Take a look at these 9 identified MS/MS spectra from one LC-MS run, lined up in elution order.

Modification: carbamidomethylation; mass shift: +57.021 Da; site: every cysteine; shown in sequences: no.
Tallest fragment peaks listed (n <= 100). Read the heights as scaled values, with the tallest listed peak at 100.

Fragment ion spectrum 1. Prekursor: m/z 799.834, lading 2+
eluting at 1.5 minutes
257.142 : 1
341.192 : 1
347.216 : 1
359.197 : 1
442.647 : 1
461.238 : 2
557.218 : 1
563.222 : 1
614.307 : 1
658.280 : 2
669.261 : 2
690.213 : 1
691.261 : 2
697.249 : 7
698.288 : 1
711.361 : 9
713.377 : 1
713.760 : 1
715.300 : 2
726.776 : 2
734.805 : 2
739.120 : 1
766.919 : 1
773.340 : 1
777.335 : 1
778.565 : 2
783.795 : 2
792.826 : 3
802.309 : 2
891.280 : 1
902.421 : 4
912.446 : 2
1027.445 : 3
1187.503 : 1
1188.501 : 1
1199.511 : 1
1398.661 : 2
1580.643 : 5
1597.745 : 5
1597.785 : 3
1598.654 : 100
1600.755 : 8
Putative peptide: HFDCHPEAGSDQAK 90%
Share of listed intensity explained: 61%; Observed mass: 1597.653 Da
Fragment assignments: 461.238 [y4], 902.421 [y9], 1199.511 [y11], 697.249 [b5], 691.261 [b12^2+], 726.776 [b13^2+], 257.142 [a2], 1598.654 [parent]

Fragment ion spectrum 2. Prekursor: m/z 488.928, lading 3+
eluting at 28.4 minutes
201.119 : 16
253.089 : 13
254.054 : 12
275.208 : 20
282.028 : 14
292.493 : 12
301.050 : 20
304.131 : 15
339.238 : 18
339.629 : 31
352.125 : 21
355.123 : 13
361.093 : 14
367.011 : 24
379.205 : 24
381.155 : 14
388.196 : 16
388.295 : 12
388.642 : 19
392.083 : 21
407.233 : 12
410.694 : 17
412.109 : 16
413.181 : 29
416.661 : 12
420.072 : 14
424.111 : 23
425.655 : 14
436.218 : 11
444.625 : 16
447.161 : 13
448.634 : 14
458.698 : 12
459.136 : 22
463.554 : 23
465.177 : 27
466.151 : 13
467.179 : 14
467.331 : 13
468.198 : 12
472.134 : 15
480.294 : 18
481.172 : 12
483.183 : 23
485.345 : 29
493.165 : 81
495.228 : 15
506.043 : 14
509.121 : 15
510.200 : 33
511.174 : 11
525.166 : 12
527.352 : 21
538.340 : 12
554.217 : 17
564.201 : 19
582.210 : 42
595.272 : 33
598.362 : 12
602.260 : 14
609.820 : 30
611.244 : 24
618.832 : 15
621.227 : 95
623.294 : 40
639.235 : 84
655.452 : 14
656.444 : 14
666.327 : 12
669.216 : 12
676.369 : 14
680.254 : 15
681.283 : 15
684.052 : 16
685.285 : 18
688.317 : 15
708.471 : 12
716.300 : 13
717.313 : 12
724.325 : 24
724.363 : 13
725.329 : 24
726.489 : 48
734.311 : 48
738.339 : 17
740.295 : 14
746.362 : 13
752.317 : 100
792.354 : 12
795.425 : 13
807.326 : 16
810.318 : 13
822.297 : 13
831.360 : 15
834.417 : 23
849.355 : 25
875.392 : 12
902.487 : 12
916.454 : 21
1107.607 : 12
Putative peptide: DLEEDHAGIPLKK 90%
Share of listed intensity explained: 10%; Observed mass: 1463.762 Da
Fragment assignments: 275.208 [y2], 388.295 [y3], 485.345 [y4], 655.452 [y6], 726.489 [y7], 1107.607 [y10], 618.832 [y11^2+], 810.318 [b7], 467.331 [y4-H2O], 609.820 [y11-H2O^2+]

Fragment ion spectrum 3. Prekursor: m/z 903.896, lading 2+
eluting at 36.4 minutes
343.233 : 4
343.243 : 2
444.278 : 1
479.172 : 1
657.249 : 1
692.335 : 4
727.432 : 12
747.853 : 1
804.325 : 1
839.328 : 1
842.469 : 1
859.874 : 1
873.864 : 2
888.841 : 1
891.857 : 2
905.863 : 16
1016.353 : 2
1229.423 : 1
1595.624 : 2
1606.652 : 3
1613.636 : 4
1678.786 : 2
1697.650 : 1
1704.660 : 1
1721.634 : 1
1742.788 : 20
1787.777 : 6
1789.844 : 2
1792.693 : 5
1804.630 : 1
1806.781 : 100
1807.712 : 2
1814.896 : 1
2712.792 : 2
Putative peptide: M[Oxidation]M[Oxidation]EPHCFDPSVTPVK 90%
Share of listed intensity explained: 60%; Observed mass: 1805.777 Da
Fragment assignments: 343.233 [y3], 444.278 [y4], 727.432 [y7], 842.469 [y8], 692.335 [y12^2+], 747.853 [y13-H2O^2+], 1016.353 [b8-CH4SO], 1806.781 [parent]

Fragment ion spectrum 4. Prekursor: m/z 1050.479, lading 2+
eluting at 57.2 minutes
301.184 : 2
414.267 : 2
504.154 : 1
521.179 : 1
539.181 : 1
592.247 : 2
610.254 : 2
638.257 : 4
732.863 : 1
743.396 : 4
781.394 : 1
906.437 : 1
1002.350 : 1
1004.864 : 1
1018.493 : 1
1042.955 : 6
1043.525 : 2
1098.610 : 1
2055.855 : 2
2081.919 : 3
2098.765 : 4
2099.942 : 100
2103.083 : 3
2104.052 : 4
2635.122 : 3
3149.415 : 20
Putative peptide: GCASYVGCM[Oxidation]GGEQSLLIGPK 90%
Share of listed intensity explained: 65%; Observed mass: 2098.943 Da
Fragment assignments: 301.184 [y3], 414.267 [y4], 1098.610 [y11], 781.394 [y15^2+], 906.437 [y17^2+], 638.257 [b6], 1002.350 [b9], 521.179 [b5-H2O], 2099.942 [parent]

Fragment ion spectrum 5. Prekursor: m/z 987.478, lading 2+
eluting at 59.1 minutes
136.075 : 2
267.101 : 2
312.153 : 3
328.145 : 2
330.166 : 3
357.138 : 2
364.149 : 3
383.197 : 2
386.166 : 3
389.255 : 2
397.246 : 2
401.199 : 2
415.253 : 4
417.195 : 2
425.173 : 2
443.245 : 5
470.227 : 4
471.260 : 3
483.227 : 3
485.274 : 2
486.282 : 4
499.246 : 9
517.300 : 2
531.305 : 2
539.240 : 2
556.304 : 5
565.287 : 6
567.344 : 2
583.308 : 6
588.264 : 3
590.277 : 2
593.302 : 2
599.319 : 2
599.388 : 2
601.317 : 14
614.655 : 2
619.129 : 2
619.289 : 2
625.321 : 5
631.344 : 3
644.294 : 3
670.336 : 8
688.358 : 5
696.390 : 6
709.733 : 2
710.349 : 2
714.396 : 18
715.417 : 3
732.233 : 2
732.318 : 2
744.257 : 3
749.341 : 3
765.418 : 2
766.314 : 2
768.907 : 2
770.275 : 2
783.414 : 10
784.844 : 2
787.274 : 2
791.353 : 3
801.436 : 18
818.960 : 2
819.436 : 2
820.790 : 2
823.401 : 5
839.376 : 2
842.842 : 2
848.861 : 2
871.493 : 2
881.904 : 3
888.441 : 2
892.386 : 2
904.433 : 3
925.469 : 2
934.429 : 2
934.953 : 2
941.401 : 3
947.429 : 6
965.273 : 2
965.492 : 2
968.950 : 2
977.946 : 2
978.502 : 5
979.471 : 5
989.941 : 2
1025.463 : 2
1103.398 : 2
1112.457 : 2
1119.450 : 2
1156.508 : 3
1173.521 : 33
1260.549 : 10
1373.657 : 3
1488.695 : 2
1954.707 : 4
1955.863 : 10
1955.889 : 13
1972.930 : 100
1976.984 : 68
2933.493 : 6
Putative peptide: LSELSALSPEGEDEEAVAK 90%
Share of listed intensity explained: 27%; Observed mass: 1972.941 Da
Fragment assignments: 517.300 [y5], 947.429 [y9], 1173.521 [y11], 1260.549 [y12], 1373.657 [y13], 330.166 [b3], 443.245 [b4], 601.317 [b6], 714.396 [b7], 801.436 [b8], 1156.508 [y11-NH3], 312.153 [b3-H2O], 583.308 [b6-H2O], 696.390 [b7-H2O], 783.414 [b8-H2O], 415.253 [a4], 401.199 [internal ELSA], 417.195 [internal SELS]

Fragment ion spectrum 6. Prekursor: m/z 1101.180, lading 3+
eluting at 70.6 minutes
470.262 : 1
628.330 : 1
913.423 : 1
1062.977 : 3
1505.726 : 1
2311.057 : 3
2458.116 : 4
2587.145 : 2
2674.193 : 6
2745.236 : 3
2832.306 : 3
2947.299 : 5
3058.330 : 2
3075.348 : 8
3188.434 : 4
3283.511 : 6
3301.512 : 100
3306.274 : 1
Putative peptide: LLQDSASEFSVNGESMTGQSGFHNIAFHYK 90%
Share of listed intensity explained: 93%; Observed mass: 3300.518 Da
Fragment assignments: 1505.726 [y13], 1062.977 [y19^2+], 2311.057 [y21], 2458.116 [y22], 2587.145 [y23], 2674.193 [y24], 2745.236 [y25], 2947.299 [y27], 3075.348 [y28], 3188.434 [y29], 470.262 [b4], 628.330 [b6], 3058.330 [y28-NH3], 3301.512 [parent]

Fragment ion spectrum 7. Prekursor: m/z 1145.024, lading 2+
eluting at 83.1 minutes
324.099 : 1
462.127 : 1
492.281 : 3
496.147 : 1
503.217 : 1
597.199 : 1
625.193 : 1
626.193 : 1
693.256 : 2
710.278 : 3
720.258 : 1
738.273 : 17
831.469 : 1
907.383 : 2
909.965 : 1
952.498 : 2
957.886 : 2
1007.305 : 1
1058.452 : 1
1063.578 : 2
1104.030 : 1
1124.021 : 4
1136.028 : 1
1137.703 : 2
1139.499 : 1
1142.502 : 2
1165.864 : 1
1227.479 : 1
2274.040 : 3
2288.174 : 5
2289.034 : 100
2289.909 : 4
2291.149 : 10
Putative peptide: YCGDELPEDFISTGNVMTLK 90%
Share of listed intensity explained: 72%; Observed mass: 2288.033 Da
Fragment assignments: 492.281 [y4], 1063.578 [y10], 324.099 [b2], 496.147 [b4], 625.193 [b5], 738.273 [b6], 720.258 [b6-H2O], 597.199 [a5], 710.278 [a6], 1136.028 [parent-H2O^2+], 2289.034 [parent]

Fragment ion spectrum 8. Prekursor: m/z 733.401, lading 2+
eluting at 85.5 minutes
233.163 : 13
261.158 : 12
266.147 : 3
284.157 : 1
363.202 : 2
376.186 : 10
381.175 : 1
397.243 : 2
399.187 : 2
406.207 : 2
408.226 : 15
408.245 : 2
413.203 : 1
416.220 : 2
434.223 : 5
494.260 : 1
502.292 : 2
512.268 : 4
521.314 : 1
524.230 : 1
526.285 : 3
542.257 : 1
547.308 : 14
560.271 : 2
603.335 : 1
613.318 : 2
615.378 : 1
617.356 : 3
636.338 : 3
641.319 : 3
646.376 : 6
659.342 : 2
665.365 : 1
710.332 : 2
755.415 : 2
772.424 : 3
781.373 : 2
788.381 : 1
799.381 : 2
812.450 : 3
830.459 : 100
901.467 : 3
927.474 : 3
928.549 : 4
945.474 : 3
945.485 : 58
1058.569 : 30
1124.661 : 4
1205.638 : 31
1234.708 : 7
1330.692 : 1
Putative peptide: FIFIDPSVLESAK 99%
Share of listed intensity explained: 83%; Observed mass: 1464.787 Da
Fragment assignments: 434.223 [y4], 547.308 [y5], 646.376 [y6], 830.459 [y8], 945.485 [y9], 1058.569 [y10], 1205.638 [y11], 261.158 [b2], 408.226 [b3], 521.314 [b4], 636.338 [b5], 812.450 [y8-H2O], 927.474 [y9-H2O], 233.163 [a2], 266.147 [internal PSV-H2O], 284.157 [internal PSV], 376.186 [internal FID], 397.243 [internal PSVL], 399.187 [internal DPSV], 413.203 [internal IDPS], 526.285 [internal PSVLE], 613.318 [internal PSVLES]

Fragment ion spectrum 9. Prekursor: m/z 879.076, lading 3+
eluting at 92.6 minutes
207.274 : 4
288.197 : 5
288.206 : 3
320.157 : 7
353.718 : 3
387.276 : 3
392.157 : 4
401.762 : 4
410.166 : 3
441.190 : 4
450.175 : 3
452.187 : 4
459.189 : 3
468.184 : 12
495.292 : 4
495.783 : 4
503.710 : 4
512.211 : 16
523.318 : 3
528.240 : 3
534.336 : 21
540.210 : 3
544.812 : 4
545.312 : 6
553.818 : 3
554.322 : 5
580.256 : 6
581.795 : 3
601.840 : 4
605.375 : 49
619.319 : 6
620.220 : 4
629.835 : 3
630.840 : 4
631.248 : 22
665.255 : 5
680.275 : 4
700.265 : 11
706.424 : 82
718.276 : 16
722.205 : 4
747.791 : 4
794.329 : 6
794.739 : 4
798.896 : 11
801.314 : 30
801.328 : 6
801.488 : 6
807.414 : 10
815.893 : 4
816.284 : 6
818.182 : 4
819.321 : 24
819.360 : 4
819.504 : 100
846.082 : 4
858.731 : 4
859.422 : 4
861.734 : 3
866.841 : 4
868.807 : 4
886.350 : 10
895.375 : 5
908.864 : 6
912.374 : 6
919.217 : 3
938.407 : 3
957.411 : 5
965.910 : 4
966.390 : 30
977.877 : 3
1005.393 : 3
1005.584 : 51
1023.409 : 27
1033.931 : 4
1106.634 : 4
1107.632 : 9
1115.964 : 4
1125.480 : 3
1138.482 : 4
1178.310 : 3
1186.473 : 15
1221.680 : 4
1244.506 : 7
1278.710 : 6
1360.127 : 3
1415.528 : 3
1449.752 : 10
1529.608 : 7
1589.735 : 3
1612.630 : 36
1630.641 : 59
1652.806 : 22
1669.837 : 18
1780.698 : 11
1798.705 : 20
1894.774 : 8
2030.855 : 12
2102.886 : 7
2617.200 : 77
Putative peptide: HSDGAYSTFGYGDGNTWLTAFVLR 99%
Share of listed intensity explained: 67%; Observed mass: 2634.206 Da
Fragment assignments: 288.206 [y2], 387.276 [y3], 534.336 [y4], 605.375 [y5], 706.424 [y6], 353.718 [y6^2+], 819.504 [y7], 1005.584 [y8], 1106.634 [y9], 553.818 [y9^2+], 1449.752 [y13], 1669.837 [y15], 468.184 [b5], 631.248 [b6], 718.276 [b7], 819.321 [b8], 410.166 [b8^2+], 966.390 [b9], 1023.409 [b10], 512.211 [b10^2+], 1186.473 [b11], 1415.528 [b14], 1529.608 [b15], 1630.641 [b16], 908.864 [b17^2+], 2030.855 [b19], 801.488 [y7-H2O], 544.812 [y9-H2O^2+], 545.312 [y9-NH3^2+], 601.840 [y10-H2O^2+], 630.840 [y11-NH3^2+], 1652.806 [y15-NH3], 450.175 [b5-H2O], 700.265 [b7-H2O], 801.314 [b8-H2O], 1005.393 [b10-H2O], 1612.630 [b16-H2O], 1798.705 [b17-H2O], 1115.964 [b21-H2O^2+]

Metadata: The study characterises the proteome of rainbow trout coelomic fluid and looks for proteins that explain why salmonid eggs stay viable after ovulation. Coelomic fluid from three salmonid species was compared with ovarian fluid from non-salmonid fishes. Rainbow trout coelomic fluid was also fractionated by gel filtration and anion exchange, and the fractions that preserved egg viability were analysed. The protein sample was treated with trypsin for digestion. Mass spectrometer: timsTOF Pro.